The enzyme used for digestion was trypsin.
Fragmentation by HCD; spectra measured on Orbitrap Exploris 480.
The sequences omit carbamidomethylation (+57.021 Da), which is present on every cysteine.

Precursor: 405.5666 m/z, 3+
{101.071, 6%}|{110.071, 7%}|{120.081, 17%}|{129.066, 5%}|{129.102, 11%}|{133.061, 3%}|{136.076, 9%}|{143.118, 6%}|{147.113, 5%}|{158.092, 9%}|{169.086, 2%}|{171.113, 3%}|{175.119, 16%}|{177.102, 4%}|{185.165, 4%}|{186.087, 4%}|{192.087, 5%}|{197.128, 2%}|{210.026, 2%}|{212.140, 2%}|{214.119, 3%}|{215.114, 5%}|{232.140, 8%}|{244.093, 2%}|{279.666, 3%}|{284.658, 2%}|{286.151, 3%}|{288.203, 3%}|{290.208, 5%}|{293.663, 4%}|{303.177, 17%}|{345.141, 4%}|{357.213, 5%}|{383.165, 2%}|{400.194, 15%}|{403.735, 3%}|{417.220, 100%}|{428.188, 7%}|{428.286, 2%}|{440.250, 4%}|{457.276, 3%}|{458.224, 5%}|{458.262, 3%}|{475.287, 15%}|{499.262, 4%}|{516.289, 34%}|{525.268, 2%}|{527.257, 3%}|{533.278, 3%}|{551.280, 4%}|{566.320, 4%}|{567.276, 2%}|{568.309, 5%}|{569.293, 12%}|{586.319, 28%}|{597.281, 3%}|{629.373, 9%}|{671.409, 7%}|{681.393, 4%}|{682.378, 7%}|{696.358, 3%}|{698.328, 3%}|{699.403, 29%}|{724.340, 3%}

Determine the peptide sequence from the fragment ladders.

For precursor m/z 405.5666 and charge 3+: neutral mass 1213.678 Da.

y series read C-terminus first; origin at water plus a proton (19.018):
y1 175.119: +156.101 = R
y2 232.140: +57.021 = G
y3 303.177: +71.037 = A
y4 417.220: +114.043 = N
y5 516.289: +99.069 = V
y6 629.373: +113.084 = L/I
Subtract the last y ion from the whole peptide (MH+): 585.31 = residues not identified by this step

b ions read from the N-terminal end; the starting point is a proton (1.007):
b ion 357.213: +356.206 = residues not identified by this step
b ion 458.262: +101.049 = T
b ion 586.319: +128.057 = Q
b ion 699.403: +113.084 = L/I

Putting the steps together: (356.206 Da)TQLVNAGR. This is not a full sequence. L = Leu or Ile.

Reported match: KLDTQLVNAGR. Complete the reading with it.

KLD weighs 356.206, for the gap of 356.206.
Total: 1213.678 Da calculated, 1213.678 Da from the precursor.

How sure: firm
Ion assignments:
m/z 101.071: imm(Q)
m/z 129.066: internal AG
m/z 158.092: y1-17
m/z 175.119: y1
m/z 186.087: internal NA
m/z 214.119: internal VN
m/z 215.114: y2-17
m/z 232.140: y2
m/z 284.658: b5-18^2
m/z 286.151: y3-17
m/z 293.663: b5^2
m/z 303.177: y3
m/z 345.141: internal DTQ
m/z 357.213: b3
m/z 400.194: y4-17
m/z 417.220: y4
m/z 440.250: b4-18
m/z 458.224: internal LDTQ
m/z 458.262: b4
m/z 499.262: y5-17
m/z 516.289: y5
m/z 568.309: b5-18
m/z 569.293: b5-17
m/z 586.319: b5
m/z 629.373: y6
m/z 671.409: a6
m/z 681.393: b6-18
m/z 682.378: b6-17
m/z 699.403: b6